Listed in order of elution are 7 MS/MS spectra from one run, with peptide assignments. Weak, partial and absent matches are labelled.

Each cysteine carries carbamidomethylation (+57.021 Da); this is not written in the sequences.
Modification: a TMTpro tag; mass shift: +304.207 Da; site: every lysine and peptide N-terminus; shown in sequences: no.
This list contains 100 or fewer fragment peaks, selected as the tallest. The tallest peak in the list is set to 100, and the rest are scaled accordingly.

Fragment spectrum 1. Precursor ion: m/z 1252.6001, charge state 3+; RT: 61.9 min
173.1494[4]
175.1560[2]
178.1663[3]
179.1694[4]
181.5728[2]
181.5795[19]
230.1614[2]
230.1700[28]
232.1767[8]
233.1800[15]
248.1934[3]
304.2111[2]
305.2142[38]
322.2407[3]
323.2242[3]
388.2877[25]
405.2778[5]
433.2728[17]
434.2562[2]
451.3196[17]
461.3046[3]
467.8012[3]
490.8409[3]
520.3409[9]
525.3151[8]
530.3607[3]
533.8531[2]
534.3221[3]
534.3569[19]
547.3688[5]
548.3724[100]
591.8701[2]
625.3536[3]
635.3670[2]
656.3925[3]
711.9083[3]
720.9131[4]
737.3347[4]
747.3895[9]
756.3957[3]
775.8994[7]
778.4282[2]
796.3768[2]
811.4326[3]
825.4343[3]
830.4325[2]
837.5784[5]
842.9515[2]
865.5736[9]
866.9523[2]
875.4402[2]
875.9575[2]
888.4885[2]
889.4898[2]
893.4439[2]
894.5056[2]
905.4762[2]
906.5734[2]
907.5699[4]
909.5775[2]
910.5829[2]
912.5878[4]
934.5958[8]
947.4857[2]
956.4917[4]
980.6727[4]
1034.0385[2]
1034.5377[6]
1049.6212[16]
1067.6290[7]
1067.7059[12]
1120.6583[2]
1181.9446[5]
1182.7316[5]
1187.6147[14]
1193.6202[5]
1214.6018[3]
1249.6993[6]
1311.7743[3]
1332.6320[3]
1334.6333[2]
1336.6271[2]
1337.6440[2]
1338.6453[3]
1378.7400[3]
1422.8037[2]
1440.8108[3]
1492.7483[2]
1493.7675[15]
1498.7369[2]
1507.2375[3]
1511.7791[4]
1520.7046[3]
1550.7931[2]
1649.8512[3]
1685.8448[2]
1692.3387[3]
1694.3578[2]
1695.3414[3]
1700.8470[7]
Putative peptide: QKS[Phospho]DAEEDGVTGS[Phospho]QDEEDSKPK [98%]
Modified residues: phosphorylation on S3 and phosphorylation on S13 | Share of listed intensity explained: 58% | Precursor neutral mass: 3754.778 Da | Order not fixed by the main ion series: S3-D8, G9-Q14
Interpreted peaks: {"y2": 548.3724, "whole tag": 305.2142, "y4²⁺": 534.3569, "y1": 451.3196, "b1": 433.2728, "b4-H3PO4": 1049.6212, "b8-H3PO4": 1493.7675, "y4": 1067.7059, "b2": 865.5736, "internal-SK": 520.3409, "b8-H3PO4²⁺": 747.3895, "b4-H3PO4²⁺": 525.3151, "b3-H3PO4": 934.5958, "b9-H3PO4²⁺": 775.8994, "b6-H3PO4": 1249.6993, "y5": 1182.7316, "a1": 405.2778, "a2": 837.5784, "y3": 980.6727, "y7²⁺": 720.9131, "b3-H3PO4²⁺": 467.8012, "b7-H3PO4": 1378.7400, "y2-H2O": 530.3607, "y7-H2O²⁺": 711.9083, "y3²⁺": 490.8409, "y7": 1440.8108, "b6-H3PO4²⁺": 625.3536, "y6": 1311.7743, "b10-H3PO4": 1649.8512, "b10-H3PO4²⁺": 825.4343, "y6²⁺": 656.3925, "b11-H3PO4²⁺": 875.9575, "y11-H3PO4²⁺": 905.4762, "internal-DSK": 635.3670, "y7-H2O": 1422.8037, "y5²⁺": 591.8701, "y14-H3PO4²⁺": 1034.0385, "y8²⁺": 778.4282, "b9-H3PO4": 1550.7931, "b5-H3PO4": 1120.6583, "b8²⁺": 796.3768}

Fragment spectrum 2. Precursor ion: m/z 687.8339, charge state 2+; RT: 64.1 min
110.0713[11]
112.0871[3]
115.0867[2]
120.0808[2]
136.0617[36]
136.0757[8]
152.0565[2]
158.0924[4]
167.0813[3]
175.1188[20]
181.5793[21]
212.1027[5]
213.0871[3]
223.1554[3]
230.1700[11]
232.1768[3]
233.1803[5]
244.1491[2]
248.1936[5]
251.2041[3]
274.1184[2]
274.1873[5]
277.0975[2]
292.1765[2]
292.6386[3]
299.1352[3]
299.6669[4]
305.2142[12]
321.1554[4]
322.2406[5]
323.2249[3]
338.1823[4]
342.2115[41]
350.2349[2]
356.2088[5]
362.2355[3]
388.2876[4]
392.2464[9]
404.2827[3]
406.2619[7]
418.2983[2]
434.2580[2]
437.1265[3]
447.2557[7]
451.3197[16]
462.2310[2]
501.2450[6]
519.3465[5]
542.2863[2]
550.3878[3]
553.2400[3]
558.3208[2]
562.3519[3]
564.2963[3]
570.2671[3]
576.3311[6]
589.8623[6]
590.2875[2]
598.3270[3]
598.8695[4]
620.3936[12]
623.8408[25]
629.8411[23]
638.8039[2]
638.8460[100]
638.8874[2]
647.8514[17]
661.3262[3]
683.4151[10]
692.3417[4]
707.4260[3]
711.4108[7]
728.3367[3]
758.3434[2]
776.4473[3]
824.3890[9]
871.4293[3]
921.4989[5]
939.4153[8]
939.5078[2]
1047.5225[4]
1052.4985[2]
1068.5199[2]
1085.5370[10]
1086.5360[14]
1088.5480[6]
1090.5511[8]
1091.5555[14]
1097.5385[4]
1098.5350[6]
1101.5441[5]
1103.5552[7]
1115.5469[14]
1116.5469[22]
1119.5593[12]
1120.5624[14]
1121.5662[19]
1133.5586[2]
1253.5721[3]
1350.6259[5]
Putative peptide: TITSS[Phospho]YYR [98%]
Modified residues: phosphorylation on S5 | Share of listed intensity explained: 26% | Precursor neutral mass: 1373.653 Da | Order not fixed by the main ion series: none
Interpreted peaks: {"prec-H3PO4²⁺": 638.8460, "y1": 175.1188, "whole tag": 305.2142, "b3": 620.3936, "immonium Y": 136.0757, "b1": 406.2619, "y3": 501.2450, "b2": 519.3465, "y1-NH3": 158.0924, "y2-NH3": 321.1554, "y2": 338.1823, "y7-H3PO4": 871.4293, "b5-H3PO4": 776.4473, "y4-H3PO4": 570.2671, "b4": 707.4260, "immonium R-NH3": 112.0871, "b6-H3PO4": 939.5078, "y6-H3PO4": 758.3434}

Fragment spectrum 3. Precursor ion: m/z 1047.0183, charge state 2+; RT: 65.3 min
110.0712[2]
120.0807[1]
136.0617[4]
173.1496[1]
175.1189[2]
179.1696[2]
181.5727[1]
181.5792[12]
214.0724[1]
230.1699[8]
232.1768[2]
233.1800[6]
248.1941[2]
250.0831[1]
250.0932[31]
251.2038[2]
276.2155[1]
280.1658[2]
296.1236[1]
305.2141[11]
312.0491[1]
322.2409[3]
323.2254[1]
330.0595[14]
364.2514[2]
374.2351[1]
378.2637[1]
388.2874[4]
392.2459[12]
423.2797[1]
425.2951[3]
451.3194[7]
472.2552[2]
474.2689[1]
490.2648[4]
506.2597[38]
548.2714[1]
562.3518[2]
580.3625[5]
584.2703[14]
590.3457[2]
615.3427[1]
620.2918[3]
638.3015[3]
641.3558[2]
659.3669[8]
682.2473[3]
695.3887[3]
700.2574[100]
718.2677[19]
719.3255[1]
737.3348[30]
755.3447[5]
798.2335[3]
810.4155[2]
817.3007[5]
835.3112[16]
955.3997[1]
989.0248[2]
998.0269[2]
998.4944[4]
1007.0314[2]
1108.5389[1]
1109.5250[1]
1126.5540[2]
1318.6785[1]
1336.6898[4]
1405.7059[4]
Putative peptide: SPTS[Phospho]PIQSTDDEK [90%]
Modified residues: phosphorylation on S4 | Share of listed intensity explained: 16% | Precursor neutral mass: 2092.022 Da | Order not fixed by the main ion series: P2-T3, P5-I6, S8-T9
Interpreted peaks: {"b1": 392.2459, "whole tag": 305.2141, "b4-H3PO4": 659.3669, "y1": 451.3194, "y2": 580.3625, "y6": 998.4944, "y10-H3PO4": 1405.7059, "y9": 1336.6898, "y3": 695.3887, "a3": 562.3518, "a1": 364.2514, "y4": 810.4155, "y7": 1126.5540, "prec-H3PO4²⁺": 998.0269, "b3": 590.3457, "y7-NH3": 1109.5250, "y9-H2O": 1318.6785, "y7-H2O": 1108.5389}

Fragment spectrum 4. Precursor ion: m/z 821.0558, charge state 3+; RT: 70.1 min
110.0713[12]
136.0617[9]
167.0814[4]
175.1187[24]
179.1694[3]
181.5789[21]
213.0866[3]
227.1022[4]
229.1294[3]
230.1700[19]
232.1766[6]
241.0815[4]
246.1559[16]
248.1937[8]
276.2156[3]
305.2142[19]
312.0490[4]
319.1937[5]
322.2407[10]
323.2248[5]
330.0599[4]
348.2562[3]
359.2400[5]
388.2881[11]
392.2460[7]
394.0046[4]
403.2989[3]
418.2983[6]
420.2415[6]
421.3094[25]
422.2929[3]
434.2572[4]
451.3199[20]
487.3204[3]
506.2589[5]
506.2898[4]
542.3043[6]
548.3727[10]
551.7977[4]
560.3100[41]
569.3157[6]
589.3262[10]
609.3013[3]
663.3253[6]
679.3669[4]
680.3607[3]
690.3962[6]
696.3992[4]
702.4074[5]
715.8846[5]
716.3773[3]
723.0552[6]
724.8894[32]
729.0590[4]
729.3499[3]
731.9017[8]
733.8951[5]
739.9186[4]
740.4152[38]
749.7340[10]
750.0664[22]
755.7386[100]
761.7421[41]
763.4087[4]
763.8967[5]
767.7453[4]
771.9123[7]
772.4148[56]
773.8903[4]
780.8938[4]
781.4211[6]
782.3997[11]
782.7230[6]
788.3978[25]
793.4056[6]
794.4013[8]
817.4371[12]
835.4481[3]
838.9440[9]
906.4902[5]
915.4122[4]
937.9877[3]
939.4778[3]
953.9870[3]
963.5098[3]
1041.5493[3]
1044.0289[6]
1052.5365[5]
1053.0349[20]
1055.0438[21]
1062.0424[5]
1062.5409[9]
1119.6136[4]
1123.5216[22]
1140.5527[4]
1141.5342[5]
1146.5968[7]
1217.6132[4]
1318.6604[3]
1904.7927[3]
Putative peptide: SNT[Phospho]LDITDGRINHGGS[Phospho]LAR [98%]
Modified residues: phosphorylation on T3 and phosphorylation on S16 | Share of listed intensity explained: 28% | Precursor neutral mass: 2460.146 Da | Order not fixed by the main ion series: T3-D5, I6-D8, G9-R10, I11-S16
Interpreted peaks: {"y11-H3PO4²⁺": 560.3100, "y14-H3PO4²⁺": 724.8894, "prec-H3PO4³⁺": 788.3978, "y1": 175.1187, "whole tag": 305.2142, "y2": 246.1559, "immonium H": 110.0713, "b5-H3PO4": 817.4371, "y15-H3PO4²⁺": 782.3997, "b3-H3PO4": 589.3262, "y16-H3PO4²⁺": 838.9440, "b8-H3PO4": 1146.5968, "b1": 392.2460, "y6-H3PO4": 542.3043, "y8-H3PO4": 793.4056, "b4-H3PO4": 702.4074, "y3": 359.2400, "y9-H3PO4": 906.4902, "y7-H3PO4": 679.3669, "y11-H3PO4": 1119.6136, "b2": 506.2898, "b5": 915.4122, "b10²⁺": 729.3499, "y2-NH3": 229.1294, "y11²⁺": 609.3013, "b10-H3PO4²⁺": 680.3607}

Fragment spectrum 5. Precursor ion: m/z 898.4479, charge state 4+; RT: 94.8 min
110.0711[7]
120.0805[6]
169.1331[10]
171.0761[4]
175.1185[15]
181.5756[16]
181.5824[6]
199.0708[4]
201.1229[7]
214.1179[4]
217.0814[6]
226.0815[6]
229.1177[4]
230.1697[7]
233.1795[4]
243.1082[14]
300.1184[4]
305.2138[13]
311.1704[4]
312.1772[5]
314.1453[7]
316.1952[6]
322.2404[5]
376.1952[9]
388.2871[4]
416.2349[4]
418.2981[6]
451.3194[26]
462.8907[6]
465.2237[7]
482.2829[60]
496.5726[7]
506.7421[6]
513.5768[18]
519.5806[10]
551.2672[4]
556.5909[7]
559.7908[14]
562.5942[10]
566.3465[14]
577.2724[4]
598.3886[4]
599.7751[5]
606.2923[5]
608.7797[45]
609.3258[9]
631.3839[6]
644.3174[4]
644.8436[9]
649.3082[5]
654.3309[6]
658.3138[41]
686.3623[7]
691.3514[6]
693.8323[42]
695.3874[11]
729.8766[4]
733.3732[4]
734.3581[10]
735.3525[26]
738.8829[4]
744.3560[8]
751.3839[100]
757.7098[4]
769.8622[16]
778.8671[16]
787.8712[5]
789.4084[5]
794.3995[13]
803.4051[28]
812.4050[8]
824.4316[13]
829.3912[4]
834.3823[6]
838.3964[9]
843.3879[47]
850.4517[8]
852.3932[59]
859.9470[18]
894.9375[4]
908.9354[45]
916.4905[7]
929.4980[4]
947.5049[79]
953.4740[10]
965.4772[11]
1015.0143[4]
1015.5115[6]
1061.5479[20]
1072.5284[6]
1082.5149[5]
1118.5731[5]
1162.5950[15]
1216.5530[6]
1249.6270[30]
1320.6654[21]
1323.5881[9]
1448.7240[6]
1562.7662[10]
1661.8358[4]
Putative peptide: RTS[Phospho]AETADVATSELLVNQASTNPVPGDGLHR [75%]; alternatively RT[Phospho]SAETADVATSELLVNQASTNPVPGDGLHR [25%]
Same sequence; the site is what is uncertain.
Precursor neutral mass: 3589.762 Da
Interpreted peaks, taking the likeliest candidate: {"y7": 751.3839, "y9": 947.5049, "y4": 482.2829, "b13²⁺": 852.3932, "b13-H2O²⁺": 843.3879, "b14²⁺": 908.9354, "b8²⁺": 608.7797, "b10²⁺": 693.8323, "b9²⁺": 658.3138, "y12": 1249.6270, "b13-H3PO4²⁺": 803.4051, "b11-H2O²⁺": 735.3525, "y13": 1320.6654, "y10": 1061.5479, "b14-H3PO4²⁺": 859.9470, "b12-H2O²⁺": 778.8671, "y1": 175.1185, "y11": 1162.5950, "internal-NQ": 243.1082, "b8-H3PO4²⁺": 559.7908, "whole tag": 305.2138, "b15²⁺": 965.4772, "y7-NH3": 734.3581, "y15": 1562.7662, "b10-H3PO4²⁺": 644.8436, "y7²⁺": 376.1952, "b9-H3PO4²⁺": 609.3258, "b11²⁺": 744.3560, "y8": 850.4517, "b15-H3PO4²⁺": 916.4905, "immonium H": 110.0711, "internal-NQA": 314.1453, "b5²⁺": 465.2237, "b16²⁺ iso1": 1015.5115, "internal-SE": 217.0814, "y6": 654.3309, "b8": 1216.5530, "b6-H2O²⁺": 506.7421, "b3-H3PO4²⁺": 316.1952, "b3-H3PO4": 631.3839, "y14": 1448.7240, "b9-H2O²⁺": 649.3082, "b12²⁺": 787.8712, "b8-H3PO4": 1118.5731, "y2": 312.1772, "b8-H2O²⁺": 599.7751, "b16²⁺": 1015.0143, "b7²⁺": 551.2672, "internal-PGDGLH": 577.2724, "b5-H3PO4²⁺": 416.2349, "y16": 1661.8358, "internal-VN": 214.1179, "internal-SE-H2O": 199.0708, "y7-H2O": 733.3732, "b12-H3PO4²⁺": 738.8829, "internal-NPV": 311.1704, "y9-H2O": 929.4980}

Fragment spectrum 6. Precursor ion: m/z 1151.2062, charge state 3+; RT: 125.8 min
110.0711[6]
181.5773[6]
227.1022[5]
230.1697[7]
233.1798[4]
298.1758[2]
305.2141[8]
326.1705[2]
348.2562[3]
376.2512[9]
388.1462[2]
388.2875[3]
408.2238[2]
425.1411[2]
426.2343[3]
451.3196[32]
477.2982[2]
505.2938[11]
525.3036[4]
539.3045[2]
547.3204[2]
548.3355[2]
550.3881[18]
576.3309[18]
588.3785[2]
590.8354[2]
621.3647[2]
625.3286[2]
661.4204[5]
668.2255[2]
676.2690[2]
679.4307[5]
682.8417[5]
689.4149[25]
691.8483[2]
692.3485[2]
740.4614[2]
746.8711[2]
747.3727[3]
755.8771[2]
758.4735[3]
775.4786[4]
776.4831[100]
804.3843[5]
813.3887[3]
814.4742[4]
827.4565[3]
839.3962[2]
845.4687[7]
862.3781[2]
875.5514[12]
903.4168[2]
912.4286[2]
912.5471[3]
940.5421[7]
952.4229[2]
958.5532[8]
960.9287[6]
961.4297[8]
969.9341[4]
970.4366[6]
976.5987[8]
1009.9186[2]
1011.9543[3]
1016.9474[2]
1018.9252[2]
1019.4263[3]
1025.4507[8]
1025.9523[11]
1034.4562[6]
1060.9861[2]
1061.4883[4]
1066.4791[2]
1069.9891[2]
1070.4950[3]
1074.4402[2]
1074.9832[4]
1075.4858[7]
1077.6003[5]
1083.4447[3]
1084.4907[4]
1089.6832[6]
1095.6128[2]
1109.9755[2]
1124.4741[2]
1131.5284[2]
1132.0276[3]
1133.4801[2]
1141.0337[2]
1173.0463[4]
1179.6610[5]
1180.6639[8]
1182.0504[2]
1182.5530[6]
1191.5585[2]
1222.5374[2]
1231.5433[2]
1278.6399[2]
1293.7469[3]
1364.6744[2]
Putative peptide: AEALSS[Phospho]LHGDDQDS[Phospho]EDEVLTVPEVK [60%]; alternatively AEALS[Phospho]SLHGDDQDS[Phospho]EDEVLTVPEVK [35%]
Same sequence; the site is what is uncertain.
Precursor neutral mass: 3450.597 Da
Interpreted peaks, taking the likeliest candidate: {"y4": 776.4831, "y1": 451.3196, "b4": 689.4149, "b3": 576.3309, "y2": 550.3881, "y5": 875.5514, "b2": 505.2938, "b1": 376.2512, "y6": 976.5987, "b7-H3PO4": 958.5532, "whole tag": 305.2141, "b6-H3PO4": 845.4687, "y7": 1089.6832, "immonium H": 110.0711, "y3": 679.4307, "internal-PE": 227.1022, "y3-H2O": 661.4204, "b17-H3PO4²⁺": 1083.4447, "b16-H3PO4²⁺ iso1": 1019.4263, "y4-H2O": 758.4735, "a1": 348.2562, "b13-H3PO4²⁺": 813.3887, "internal-VPE": 326.1705, "b12-H3PO4²⁺": 755.8771, "internal-TVP": 298.1758, "internal-HGDD": 425.1411, "b16-H3PO4²⁺": 1018.9252, "a3": 548.3355, "b8-H3PO4": 1095.6128, "b11-H3PO4²⁺ iso1": 692.3485, "b13²⁺": 862.3781, "b11-H3PO4²⁺": 691.8483, "a2": 477.2982}

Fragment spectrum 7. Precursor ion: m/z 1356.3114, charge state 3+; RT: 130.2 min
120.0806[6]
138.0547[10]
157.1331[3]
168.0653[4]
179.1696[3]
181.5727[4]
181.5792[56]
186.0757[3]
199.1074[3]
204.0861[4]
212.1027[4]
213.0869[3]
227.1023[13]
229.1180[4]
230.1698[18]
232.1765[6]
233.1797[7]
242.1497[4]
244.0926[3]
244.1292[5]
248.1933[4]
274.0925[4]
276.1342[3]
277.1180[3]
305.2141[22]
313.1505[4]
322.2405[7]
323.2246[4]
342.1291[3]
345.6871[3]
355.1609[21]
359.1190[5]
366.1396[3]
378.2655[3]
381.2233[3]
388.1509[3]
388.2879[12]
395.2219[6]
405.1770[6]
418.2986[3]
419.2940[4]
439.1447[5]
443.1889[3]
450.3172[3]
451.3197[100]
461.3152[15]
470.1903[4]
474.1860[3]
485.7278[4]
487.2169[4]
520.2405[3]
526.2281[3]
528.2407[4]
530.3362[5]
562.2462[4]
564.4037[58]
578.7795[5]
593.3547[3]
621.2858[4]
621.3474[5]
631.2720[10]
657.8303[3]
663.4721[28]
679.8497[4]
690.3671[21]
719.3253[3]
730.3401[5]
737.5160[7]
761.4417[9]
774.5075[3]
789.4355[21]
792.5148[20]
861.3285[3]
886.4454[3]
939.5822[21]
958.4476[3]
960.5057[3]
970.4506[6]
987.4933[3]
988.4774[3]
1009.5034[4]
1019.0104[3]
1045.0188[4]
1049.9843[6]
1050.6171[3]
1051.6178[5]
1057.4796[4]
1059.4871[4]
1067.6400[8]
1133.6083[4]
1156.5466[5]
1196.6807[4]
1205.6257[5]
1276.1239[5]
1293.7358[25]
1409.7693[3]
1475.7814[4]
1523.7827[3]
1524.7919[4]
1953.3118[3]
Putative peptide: RCS[Phospho]VT[Phospho]SVESTVSSGTQTAIQDDPEQFEVIK [50%]; alternatively RCS[Phospho]VTSVESTVSS[Phospho]GTQTAIQDDPEQFEVIK [10%]; alternatively RCS[Phospho]VTS[Phospho]VESTVSSGTQTAIQDDPEQFEVIK [10%]; alternatively RCS[Phospho]VTSVESTVS[Phospho]SGTQTAIQDDPEQFEVIK [10%]
Same sequence; the site is what is uncertain.
Precursor neutral mass: 4065.912 Da
Interpreted peaks, taking the likeliest candidate: {"y1": 451.3197, "y2": 564.4037, "y3": 663.4721, "y8": 1293.7358, "whole tag": 305.2141, "internal-PEQ": 355.1609, "y5": 939.5822, "b4-H3PO4": 789.4355, "b3-H3PO4": 690.3671, "y4": 792.5148, "b1": 461.3152, "internal-PE": 227.1023, "internal-PEQFE": 631.2720, "y6": 1067.6400, "b5-H3PO4": 970.4506, "immonium F": 120.0806, "b4-H3PO4²⁺": 395.2219, "internal-EQF": 405.1770, "b7-H3PO4²⁺": 578.7795, "internal-QDD": 359.1190, "b7-H3PO4": 1156.5466, "internal-PEQFEV": 730.3401, "b2": 621.3474, "y6-NH3 iso1": 1051.6178, "y10 iso1": 1524.7919, "internal-VE": 229.1180, "internal-DPEQ": 470.1903, "b5-H3PO4²⁺": 485.7278, "b6-H3PO4": 1057.4796, "internal-IQ": 242.1497, "y7": 1196.6807, "internal-FE": 277.1180, "y6-NH3": 1050.6171, "internal-PE-CO": 199.1074, "internal-QD": 244.0926, "y4-H2O": 774.5075, "internal-DP": 213.0869, "y14-NH3²⁺": 960.5057, "internal-QF": 276.1342, "b3-H3PO4²⁺": 345.6871, "y10": 1523.7827, "a2": 593.3547, "internal-DPE": 342.1291}

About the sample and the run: Species: Mus musculus. Cells lysed in urea buffer, reduced, alkylated, digested with LysC and trypsin, TMTpro 16-plex labelled and pooled. Phosphopeptides enriched by sequential metal oxide affinity chromatography (SMOAC), basic reversed-phase fractionated, analysed on an Orbitrap Eclipse with HCD MS2 or SPS MS3. Recorded for this sample: material: bone marrow-derived macrophages. Proteolysis: trypsin. Spectra were acquired by HCD fragmentation; the instrument was Orbitrap Eclipse.